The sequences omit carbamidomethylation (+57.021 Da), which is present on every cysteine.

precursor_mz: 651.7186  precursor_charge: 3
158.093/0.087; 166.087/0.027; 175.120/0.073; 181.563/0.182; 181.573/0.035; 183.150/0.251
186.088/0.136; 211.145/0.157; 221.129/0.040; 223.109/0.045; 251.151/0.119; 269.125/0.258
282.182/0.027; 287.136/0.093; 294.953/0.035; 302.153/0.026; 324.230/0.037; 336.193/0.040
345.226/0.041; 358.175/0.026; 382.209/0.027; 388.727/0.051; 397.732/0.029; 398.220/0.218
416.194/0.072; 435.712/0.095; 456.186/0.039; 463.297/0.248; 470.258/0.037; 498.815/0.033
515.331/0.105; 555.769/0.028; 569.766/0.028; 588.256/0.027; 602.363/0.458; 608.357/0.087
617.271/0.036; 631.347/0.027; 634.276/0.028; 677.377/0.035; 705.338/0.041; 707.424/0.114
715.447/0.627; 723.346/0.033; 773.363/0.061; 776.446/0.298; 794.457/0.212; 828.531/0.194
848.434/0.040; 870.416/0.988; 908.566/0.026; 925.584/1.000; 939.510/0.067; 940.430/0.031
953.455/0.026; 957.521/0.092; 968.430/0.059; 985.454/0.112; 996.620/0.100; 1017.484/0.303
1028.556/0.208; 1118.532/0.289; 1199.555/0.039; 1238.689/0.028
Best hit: IHFPLVSYAPILSK[+42.0106]K[+42.0106]R, highly likely, 90%
Chemical formula: C94H149N23O22
Calculated mass: 1952.1248 Da
Backbone bonds with an ion: 13 of 15
Protein: Tubulin alpha-3 chain (TUB3, P09734)
Protein's organism: Saccharomyces cerevisiae
Interpreted peaks: 925.584 (y7) | 715.447 (y5) | 602.363 (y4) | 776.446 (b7-18) | 183.150 (internal PL-28) | 463.297 (y7^2) | 398.220 (b3) | 794.457 (b7) | 1028.556 (b9) | 828.531 (y6) | 211.145 (internal PL) | 251.151 (b2) | 707.424 (b6) | 515.331 (y3) | 996.620 (y8) | 957.521 (b8) | 158.093 (y1-17) | 608.357 (b5) | 175.120 (y1) | 939.510 (b8-18) | 388.727 (b7-18^2) | 345.226 (y2) | 324.230 (internal PIL) | 470.258 (b8-18^2) | 498.815 (y8^2) | 397.732 (b7^2) | 1238.689 (b11) | 282.182 (internal API) | 631.347 (internal PLVSYA) | 908.566 (y7-17)

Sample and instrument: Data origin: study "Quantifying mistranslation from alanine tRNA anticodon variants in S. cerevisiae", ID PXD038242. The biological source of the sample is Saccharomyces cerevisiae. Conditions of this sample: material: cells; medium: medium lacking leucine and uracil. The peptides come from proteins digested with trypsin. For these measurements the instrument was Orbitrap Eclipse and fragmentation was done by HCD.